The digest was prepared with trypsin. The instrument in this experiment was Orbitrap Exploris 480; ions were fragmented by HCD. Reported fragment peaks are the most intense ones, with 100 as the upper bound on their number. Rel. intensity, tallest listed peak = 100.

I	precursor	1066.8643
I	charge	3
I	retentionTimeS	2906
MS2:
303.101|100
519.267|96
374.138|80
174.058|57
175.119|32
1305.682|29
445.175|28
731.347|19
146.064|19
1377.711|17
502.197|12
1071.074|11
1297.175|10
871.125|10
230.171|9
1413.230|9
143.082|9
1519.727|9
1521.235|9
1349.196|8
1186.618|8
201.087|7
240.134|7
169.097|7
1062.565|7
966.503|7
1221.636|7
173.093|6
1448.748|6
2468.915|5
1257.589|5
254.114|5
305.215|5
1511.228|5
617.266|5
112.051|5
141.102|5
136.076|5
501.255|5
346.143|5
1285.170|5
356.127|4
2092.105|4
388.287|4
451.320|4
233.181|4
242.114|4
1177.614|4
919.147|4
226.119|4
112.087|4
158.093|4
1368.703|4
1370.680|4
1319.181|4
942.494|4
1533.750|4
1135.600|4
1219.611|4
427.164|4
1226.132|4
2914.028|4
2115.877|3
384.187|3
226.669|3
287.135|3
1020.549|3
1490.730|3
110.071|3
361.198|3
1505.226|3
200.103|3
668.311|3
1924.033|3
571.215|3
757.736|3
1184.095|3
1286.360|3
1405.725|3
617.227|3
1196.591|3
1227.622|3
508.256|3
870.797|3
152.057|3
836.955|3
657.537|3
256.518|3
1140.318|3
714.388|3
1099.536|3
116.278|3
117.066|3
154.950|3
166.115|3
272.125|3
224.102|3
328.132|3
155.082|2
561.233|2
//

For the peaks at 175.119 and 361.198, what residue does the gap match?
Difference 186.079, in line with tryptophan (W) (residue mass 186.079).

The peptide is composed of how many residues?
Its length is 27 residues.

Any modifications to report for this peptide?
Yes - acetylation on the N-terminus and a TMTpro tag on K14.

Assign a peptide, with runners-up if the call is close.
* [Acetyl]-MEAAGSPAATETGK[TMTpro]YIASTQRPDGTWR (0.99)

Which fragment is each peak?
immonium R-17: 112.09
immonium Y: 136.08
int PA-28: 141.10
int AA: 143.08
a(1): 146.06
int AT-18: 155.08
y(1)-17: 158.09
int PA: 169.10
int AT: 173.09
b(1): 174.06
y(1): 175.12
int AAG: 200.10
int EA: 201.09
int GSP-18: 224.10
int PAA: 240.13
int GSP: 242.11
int EAA-18: 254.11
int EAA: 272.13
int AAGS: 287.14
b(2): 303.10
whole tag: 305.22
a(3): 346.14
b(3)-18: 356.13
y(2): 361.20
b(3): 374.14
b(4)-18: 427.16
b(4): 445.18
y(4)-18: 501.26
b(5): 502.20
y(8)^2+: 508.26
y(4): 519.27
b(6)-18: 571.22
y(5)-17: 617.27
y(6): 731.35
y(24)^3+: 942.49
y(15)^2+: 1020.55
y(16)-17^2+: 1062.57
y(16)^2+: 1071.07
y(9)-17: 1099.54
y(17)^2+: 1135.60
y(18)-17^2+: 1177.61
y(19)^2+: 1221.64
y(11)-17: 1257.59
y(21)-17^2+: 1297.18
y(21)^2+: 1305.68
y(22)^2+: 1349.20
y(23)-18^2+: 1368.70
y(12)-17: 1370.68
y(23)^2+: 1377.71
y(24)^2+: 1413.23
y(25)^2+: 1448.75
y(13)-17: 1533.75